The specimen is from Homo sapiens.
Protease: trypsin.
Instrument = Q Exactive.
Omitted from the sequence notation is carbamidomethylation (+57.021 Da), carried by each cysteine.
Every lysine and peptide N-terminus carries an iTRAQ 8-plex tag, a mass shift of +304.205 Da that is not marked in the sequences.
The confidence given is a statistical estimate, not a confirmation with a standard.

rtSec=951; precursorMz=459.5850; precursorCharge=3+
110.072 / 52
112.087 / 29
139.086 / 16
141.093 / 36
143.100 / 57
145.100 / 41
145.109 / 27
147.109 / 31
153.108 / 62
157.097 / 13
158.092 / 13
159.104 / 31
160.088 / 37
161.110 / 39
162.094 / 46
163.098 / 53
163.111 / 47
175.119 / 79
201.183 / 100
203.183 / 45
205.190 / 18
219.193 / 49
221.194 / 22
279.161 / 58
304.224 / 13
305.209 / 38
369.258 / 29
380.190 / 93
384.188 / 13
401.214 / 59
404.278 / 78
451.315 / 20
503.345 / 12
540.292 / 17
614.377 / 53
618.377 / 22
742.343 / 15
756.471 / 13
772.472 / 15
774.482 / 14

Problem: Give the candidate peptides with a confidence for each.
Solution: VVDSDRPER
Confidence in the match: 99%

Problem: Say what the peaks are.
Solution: 112.087 imm R-17, 158.092 y1-17, 175.119 y1, 279.161 y4^2, 380.190 y6^2, 384.188 y3-17, 401.214 y3, 404.278 b1, 503.345 b2, 540.292 y4-17, 618.377 b3, 742.343 y6-17